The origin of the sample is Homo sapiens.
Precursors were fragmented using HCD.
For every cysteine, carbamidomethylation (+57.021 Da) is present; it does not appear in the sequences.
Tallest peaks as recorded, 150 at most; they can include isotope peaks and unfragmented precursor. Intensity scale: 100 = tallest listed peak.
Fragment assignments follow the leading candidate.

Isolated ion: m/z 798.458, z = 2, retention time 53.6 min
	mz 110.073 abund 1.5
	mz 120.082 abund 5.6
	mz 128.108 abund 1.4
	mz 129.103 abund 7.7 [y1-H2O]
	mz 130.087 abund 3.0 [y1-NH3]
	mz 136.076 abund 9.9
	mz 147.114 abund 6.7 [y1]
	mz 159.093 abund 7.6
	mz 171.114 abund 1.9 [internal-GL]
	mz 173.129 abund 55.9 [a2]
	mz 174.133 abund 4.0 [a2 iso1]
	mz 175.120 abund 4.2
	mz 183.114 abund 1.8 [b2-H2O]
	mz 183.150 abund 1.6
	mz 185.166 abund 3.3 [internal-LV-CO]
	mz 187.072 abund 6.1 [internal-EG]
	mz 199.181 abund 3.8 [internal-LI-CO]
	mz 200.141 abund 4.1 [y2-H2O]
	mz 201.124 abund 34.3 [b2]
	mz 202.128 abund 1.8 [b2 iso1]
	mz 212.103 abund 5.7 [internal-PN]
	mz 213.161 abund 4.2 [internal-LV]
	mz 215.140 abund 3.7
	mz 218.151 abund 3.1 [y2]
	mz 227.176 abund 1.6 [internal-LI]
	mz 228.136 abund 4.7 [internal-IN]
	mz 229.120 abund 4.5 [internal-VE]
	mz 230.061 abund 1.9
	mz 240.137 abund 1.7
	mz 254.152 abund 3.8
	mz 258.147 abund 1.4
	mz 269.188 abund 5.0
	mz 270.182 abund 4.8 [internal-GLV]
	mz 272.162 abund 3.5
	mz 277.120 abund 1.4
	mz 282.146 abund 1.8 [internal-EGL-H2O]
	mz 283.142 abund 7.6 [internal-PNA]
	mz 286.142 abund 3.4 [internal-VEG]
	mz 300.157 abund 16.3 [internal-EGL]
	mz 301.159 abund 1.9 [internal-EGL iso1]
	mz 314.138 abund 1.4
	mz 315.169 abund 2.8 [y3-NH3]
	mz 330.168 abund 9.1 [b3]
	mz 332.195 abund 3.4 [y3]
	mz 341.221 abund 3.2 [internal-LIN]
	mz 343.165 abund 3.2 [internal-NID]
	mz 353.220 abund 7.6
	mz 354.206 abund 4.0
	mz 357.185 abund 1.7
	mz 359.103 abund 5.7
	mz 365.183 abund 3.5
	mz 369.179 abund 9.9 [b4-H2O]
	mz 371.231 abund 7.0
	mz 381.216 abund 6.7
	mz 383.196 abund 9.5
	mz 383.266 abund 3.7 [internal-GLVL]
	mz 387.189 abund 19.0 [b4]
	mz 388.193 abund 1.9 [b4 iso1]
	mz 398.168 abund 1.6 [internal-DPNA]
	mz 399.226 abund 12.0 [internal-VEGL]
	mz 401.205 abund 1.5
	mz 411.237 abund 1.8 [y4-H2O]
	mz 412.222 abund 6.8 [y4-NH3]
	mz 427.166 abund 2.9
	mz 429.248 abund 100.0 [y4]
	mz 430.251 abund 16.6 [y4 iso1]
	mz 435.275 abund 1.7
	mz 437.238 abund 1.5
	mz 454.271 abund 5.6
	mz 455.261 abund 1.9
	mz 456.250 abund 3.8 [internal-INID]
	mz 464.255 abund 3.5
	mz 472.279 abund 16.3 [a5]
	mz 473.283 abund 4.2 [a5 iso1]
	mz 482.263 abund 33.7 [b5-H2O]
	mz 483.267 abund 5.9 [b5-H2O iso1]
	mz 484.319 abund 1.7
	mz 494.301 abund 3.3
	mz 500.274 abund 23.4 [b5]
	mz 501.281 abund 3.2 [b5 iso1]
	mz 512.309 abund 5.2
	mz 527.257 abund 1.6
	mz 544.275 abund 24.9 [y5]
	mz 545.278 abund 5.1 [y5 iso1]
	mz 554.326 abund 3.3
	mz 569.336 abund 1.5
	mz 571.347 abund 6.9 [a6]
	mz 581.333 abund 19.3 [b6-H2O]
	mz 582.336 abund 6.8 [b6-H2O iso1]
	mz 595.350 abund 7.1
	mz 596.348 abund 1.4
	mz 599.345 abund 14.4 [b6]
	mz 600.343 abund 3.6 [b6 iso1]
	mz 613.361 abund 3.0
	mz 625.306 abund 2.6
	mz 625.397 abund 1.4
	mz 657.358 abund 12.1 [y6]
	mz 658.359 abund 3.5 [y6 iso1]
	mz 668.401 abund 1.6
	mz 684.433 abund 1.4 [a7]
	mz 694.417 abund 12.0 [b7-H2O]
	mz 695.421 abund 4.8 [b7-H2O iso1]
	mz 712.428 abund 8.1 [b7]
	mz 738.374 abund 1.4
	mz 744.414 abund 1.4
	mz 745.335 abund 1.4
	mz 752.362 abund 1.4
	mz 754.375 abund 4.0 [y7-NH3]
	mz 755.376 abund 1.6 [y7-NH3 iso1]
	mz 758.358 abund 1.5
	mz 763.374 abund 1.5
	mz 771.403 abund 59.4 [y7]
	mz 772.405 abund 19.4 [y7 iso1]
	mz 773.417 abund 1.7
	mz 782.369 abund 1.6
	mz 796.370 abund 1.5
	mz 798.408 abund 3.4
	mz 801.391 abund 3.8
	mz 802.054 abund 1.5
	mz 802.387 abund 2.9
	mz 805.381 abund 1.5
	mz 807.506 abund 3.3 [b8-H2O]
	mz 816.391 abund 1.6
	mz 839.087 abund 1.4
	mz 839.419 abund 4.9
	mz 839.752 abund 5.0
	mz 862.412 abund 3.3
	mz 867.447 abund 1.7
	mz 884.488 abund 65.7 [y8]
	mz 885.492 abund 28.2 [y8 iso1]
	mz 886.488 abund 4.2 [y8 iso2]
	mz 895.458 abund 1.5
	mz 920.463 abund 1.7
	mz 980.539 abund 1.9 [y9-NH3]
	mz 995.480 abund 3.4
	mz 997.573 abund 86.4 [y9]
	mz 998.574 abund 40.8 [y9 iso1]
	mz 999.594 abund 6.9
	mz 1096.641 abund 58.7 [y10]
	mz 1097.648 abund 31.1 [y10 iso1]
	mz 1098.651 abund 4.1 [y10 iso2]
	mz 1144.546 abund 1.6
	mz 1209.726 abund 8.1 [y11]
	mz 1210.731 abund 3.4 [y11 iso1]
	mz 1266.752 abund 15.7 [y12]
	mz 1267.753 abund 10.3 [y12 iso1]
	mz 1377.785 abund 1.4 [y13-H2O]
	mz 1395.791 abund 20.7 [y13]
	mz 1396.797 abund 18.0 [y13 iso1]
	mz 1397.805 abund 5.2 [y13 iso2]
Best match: TVEGLVLINIDPNAK (99%)
Intensity explained: 84% | Source protein: Protein NDRG2 (NDRG2, Q9UN36) | Species: Homo sapiens